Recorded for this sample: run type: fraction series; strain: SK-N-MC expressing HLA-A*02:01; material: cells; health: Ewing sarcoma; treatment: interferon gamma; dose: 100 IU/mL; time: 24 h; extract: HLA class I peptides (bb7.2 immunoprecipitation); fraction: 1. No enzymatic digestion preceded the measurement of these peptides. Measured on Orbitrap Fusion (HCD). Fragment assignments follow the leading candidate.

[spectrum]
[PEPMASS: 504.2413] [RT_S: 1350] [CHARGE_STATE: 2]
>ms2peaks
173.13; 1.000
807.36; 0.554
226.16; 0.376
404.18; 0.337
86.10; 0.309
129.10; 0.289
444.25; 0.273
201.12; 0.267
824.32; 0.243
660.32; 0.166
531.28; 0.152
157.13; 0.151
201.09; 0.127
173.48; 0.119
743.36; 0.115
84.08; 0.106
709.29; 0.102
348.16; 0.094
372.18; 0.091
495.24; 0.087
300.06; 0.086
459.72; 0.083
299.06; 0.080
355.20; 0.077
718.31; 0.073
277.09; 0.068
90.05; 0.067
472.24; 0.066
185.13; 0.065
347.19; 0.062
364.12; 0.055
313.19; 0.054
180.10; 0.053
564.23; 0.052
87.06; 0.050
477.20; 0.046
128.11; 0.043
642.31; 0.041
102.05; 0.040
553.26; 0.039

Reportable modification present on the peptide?
Yes. Reportable: oxidation on M3.

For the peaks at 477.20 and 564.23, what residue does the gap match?
gap=87.03; residue=serine (S); residue mass=87.03

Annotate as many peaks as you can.
90.05	y(1)+ +A
347.19	y(3)+ +KE
444.25	y(4)+ +P
531.28	y(5)+ +S
660.32	y(6)+ +E
807.36	y(7)+ +M[Oxidation]
404.18	y(7)++
201.12	b(2)+ +SI
348.16	b(3)+ +M[Oxidation]
477.20	b(4)+ +E
564.23	b(5)+ +S
459.72	b(8)++ +PKE
201.09	y(2)-H2O+
642.31	y(6)-H2O+
743.36	y(7)-CH4SO+
372.18	y(7)-CH4SO++
173.13	a(2)+
472.24	precursor-CH4SO++
495.24	precursor-H2O++
226.16	int PK
277.09	int M[Oxidation]E
313.19	int SPK
355.20	int PKE
364.12	int M[Oxidation]ES
84.08	imm(K-NH3)
86.10	imm(L/I)
102.05	imm(E)

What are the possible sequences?
SIM[Oxidation]ESPKEA, probability 99%